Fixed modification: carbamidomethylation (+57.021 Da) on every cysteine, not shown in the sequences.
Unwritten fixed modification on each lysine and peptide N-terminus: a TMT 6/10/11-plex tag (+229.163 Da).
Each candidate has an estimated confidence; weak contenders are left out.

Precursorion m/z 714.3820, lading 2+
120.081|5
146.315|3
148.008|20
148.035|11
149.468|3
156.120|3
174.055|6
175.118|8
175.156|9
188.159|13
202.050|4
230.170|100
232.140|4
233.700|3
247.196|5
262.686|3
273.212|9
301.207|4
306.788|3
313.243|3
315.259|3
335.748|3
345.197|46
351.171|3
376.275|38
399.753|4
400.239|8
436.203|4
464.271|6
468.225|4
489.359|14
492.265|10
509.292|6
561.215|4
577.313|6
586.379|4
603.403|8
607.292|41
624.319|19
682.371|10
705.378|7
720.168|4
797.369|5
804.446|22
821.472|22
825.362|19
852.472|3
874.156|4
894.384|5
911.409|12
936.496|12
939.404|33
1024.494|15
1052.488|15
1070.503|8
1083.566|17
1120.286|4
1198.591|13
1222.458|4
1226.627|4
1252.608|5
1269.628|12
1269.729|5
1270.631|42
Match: DFDW[Dioxidation]NLK, probability 90%
Chemical formula: C60[13C]8H100N12[15N]2O19; Calculated monoisotopic mass: 1426.7498 Da; Error: -0.3 ppm; Intensity explained: 60%; Bonds covered: 6 of 6
Peak assignments: [(120.08, "immonium F"), (230.17, "whole tag"), (345.20, "b1"), (376.28, "y1"), (464.27, "a2"), (489.36, "y2"), (492.27, "b2"), (586.38, "y3-NH3"), (603.40, "y3"), (607.29, "b3"), (705.38, "precursor-H2O^2"), (797.37, "a4"), (804.45, "y4-NH3"), (821.47, "y4"), (825.36, "b4"), (911.41, "a5"), (936.50, "y5"), (939.40, "b5"), (1024.49, "a6"), (1052.49, "b6"), (1083.57, "y6")]

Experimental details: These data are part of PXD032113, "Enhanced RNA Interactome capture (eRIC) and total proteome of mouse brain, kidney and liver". Species of origin: Mus musculus. Enzymatic digestion was performed using trypsin. Tandem mass spectra were obtained on Orbitrap Fusion Lumos.